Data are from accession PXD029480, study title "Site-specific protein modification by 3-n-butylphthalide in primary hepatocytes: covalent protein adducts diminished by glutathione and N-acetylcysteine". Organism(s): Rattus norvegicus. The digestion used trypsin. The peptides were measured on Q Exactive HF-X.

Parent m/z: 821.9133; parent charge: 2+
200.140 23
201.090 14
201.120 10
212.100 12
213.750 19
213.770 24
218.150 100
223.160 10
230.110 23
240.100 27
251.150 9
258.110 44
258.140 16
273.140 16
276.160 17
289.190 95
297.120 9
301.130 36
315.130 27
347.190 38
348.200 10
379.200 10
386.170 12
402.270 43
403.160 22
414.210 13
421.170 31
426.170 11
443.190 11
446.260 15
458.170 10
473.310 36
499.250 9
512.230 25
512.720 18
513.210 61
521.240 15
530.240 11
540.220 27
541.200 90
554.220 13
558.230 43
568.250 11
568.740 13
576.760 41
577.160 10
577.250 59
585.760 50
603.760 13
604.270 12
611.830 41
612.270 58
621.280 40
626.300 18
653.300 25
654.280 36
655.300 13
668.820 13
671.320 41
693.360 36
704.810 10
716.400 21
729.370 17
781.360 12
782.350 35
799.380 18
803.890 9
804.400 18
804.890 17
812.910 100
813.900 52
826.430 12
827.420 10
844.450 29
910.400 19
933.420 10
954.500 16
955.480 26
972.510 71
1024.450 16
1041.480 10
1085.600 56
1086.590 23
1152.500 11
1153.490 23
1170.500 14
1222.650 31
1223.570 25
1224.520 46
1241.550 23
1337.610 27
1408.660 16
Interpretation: QEYHIQQNEALAAK
Match probability: 0.99
Other candidates: -
Modified residues: none
Molecular formula: C71H111N21O24
Theoretical neutral mass: 1641.8111 Da
Mass error: +0.6 ppm
Explained intensity: 76%
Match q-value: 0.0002
Termini: one end was not made by the enzyme
Ion assignments: 218.150 y2, 289.190 y3, 402.270 y4, 473.310 y5, 716.400 y7, 844.450 y8, 972.510 y9, 1085.600 y10, 1222.650 y11, 611.830 y11^2, 693.360 y12^2, 258.110 b2, 421.170 b3, 558.230 b4, 671.320 b5, 799.380 b6, 1041.480 b8, 521.240 b8^2, 1170.500 b9, 585.760 b9^2, 1241.550 b10, 621.280 b10^2, 200.140 y2-18, 201.120 y2-17, 826.430 y8-18, 827.420 y8-17, 414.210 y8-17^2, 954.500 y9-18, 955.480 y9-17, 240.100 b2-18, 403.160 b3-18, 540.220 b4-18, 541.200 b4-17, 653.300 b5-18, 654.280 b5-17, 781.360 b6-18, 782.350 b6-17, 910.400 b7-17, 1024.450 b8-17, 512.230 b8-18^2, 512.720 b8-17^2, 1152.500 b9-18, 1153.490 b9-17, 576.760 b9-18^2, 577.250 b9-17^2, 1224.520 b10-17, 612.270 b10-18^2, 1337.610 b11-17, 668.820 b11-18^2, 1408.660 b12-17, 230.110 a2, 812.910 precursor-18^2, 251.150 internal HI, 297.120 internal NEA-18, 301.130 internal YH, 315.130 internal NEA, 443.190 internal QNEA